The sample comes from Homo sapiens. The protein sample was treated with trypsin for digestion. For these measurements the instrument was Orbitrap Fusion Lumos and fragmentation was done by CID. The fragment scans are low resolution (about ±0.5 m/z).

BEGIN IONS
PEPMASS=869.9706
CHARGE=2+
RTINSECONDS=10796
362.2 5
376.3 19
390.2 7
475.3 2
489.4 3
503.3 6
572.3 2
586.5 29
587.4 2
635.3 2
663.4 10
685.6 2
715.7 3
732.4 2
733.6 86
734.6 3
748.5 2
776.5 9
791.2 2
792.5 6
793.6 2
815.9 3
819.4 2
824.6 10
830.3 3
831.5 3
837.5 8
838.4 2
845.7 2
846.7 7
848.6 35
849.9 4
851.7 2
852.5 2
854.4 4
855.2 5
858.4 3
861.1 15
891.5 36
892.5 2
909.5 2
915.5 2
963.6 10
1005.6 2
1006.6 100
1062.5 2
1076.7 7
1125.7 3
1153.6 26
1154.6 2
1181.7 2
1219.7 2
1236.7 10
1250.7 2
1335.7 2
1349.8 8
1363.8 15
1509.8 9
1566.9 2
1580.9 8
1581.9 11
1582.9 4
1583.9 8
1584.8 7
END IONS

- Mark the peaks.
  a1 (362.2); y1 (376.3); b1 (390.2); a2 (475.3); y2 (489.4); b2 (503.3); y3 (586.5); y3 isotope (587.4); a3 (635.3); b3 (663.4); y4 (733.6); y4 isotope (734.6); b4 (776.5); y5-NH3 (831.5); y5 (848.6); precursor-H2O²⁺ (861.1); b5 (891.5); b5 isotope (892.5); y6 (963.6); b6 (1006.6); y7 (1076.7); b7 (1153.6); b7 isotope (1154.6); y8-NH3 (1219.7); y8 (1236.7); b8 (1250.7); a9 (1335.7); y9 (1349.8); b9 (1363.8)

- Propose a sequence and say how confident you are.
  (+229.16)-C(+57.02)LC(+57.02)LDDFPIK(+229.16) 99%